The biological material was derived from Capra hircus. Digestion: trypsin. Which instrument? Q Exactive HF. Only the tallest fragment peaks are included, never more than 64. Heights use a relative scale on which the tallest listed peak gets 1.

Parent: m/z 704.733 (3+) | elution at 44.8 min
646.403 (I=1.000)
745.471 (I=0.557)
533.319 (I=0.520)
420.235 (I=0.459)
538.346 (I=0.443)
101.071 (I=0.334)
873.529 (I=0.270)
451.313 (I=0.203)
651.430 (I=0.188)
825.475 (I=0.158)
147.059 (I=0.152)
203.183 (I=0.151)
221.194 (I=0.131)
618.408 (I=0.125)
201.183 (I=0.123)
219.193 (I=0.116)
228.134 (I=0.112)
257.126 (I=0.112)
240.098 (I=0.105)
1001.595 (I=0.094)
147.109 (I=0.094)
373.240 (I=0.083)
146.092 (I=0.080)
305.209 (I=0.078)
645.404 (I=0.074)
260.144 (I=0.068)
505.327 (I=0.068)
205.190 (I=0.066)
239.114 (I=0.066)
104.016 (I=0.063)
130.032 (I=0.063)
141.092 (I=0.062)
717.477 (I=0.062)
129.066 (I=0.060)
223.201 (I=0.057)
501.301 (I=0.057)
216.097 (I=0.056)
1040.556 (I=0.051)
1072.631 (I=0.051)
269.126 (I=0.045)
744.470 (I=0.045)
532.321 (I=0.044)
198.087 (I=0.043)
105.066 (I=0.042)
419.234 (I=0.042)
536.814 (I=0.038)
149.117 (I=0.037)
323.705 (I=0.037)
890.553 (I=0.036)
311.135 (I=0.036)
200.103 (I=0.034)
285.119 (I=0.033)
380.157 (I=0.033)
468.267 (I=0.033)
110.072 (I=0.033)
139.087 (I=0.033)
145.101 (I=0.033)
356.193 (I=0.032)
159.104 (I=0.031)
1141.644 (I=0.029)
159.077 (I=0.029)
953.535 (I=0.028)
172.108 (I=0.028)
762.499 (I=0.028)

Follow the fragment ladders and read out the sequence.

Precursor at m/z 704.733 and 3+, hence neutral mass 2111.177 Da.

Here is the y series, read from the C-terminus and starting from water plus a proton (19.018):
y1 451.313: +432.295 = K(+304.21)
y2 538.346: +87.033 = S
y3 651.430: +113.084 = L/I
y? 825.475: +174.045 = perhaps S + S
y? 953.535: +128.060 = Q
y? 1040.556: +87.021 = S
Intact peptide (MH+) less the final y ion: 1071.63 = a stretch of undetermined residues

The b ions, taken from the N-terminus, build up from a proton (1.007):
b1 420.235: +419.228 = D with the terminal +304.21
b2 533.319: +113.084 = L/I
b3 646.403: +113.084 = L/I
b4 745.471: +99.068 = V
b5 873.529: +128.058 = Q
b6 1001.595: +128.066 = Q
b7 1072.631: +71.036 = A

These singly charged ions give only part of the sequence: (itraq8)-DLLVQQASQ<gap 174.045>LSK(itraq8). Any L could be I.

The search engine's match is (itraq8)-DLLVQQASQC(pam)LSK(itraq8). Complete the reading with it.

Gap 174.045 -> C(pam) (174.046)
Peptide mass: 2111.187 Da (calculated).

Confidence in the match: very likely, 90%
Labelled peaks: 101.071 imm(Q), 159.077 AS internal, 172.108 QA-CO internal, 198.087 SQ-H2O internal, 200.103 QA internal, 216.097 SQ internal, 228.134 VQ internal, 305.209 tag ion, 356.193 VQQ internal, 420.235 b1, 451.313 y1, 468.267 y5-H2O++, 505.327 a2, 533.319 b2, 538.346 y2, 618.408 a3, 646.403 b3, 651.430 y3, 717.477 a4, 745.471 b4, 825.475 y4, 873.529 b5, 953.535 y5, 1001.595 b6, 1040.556 y6, 1072.631 b7, 1141.644 b8-H2O